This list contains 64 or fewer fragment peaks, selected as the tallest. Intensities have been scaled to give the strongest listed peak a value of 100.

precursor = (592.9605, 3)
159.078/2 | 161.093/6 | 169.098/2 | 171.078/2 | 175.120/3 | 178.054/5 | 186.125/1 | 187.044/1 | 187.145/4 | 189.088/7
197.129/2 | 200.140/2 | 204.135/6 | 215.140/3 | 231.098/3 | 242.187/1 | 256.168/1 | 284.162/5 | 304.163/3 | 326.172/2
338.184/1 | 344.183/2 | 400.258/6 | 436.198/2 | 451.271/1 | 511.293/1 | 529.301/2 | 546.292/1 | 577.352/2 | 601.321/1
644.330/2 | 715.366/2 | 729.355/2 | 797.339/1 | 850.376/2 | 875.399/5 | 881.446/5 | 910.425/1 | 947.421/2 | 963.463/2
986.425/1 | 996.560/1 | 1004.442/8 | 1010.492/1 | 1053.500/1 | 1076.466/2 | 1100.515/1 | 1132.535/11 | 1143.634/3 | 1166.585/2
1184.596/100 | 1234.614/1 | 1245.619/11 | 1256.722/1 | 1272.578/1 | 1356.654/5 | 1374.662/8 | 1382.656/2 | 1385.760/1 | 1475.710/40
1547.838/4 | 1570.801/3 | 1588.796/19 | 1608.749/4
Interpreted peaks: 204.135 y2 +GK, 400.258 y4 +PV, 529.301 y5 +E, 644.330 y6 +D, 715.366 y7 +A, 875.399 y8 +C(cam), 1004.442 y9 +E, 1132.535 y10 +K, 1245.619 y11 +I, 1374.662 y12 +E, 1475.710 y13 +T, 1588.796 y14 +I, 189.088 b2 +ST, 186.125 y2-H2O, 511.293 y5-H2O, 986.425 y9-H2O, 1356.654 y12-H2O, 729.355 y13-H2O 2+, 171.078 b2-H2O, 284.162 b3-H2O, 161.093 a2, 187.145 internal TI-CO, 197.129 internal PV, 215.140 internal TI, 231.098 internal TE, 242.187 internal IK, 326.172 internal EPV, 344.183 internal ITE
Ranking:
- STITEIKEC(cam)ADEPVGK (very high)
Modified residues: carbamidomethylation on C9
Chemical formula: C74H125N19O29S
Theoretical neutral mass: 1775.8611 Da
Precursor error: -0.8 ppm
Intensity explained: 50%
Bond coverage: 12 of 15
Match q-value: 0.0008
Protein: Golgi apparatus protein 1 (GLG1, Q92896)
Measured neutral mass: 1775.860 Da
Stretches of unproven order: S1-T2, P13-V14, G15-K16

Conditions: Biological source: Homo sapiens. Peptides were produced with trypsin as the protease. What were the spectra measured on? Orbitrap Exploris 480. Processing: isotope clusters collapsed and converted to charge 1; other peaks left as measured.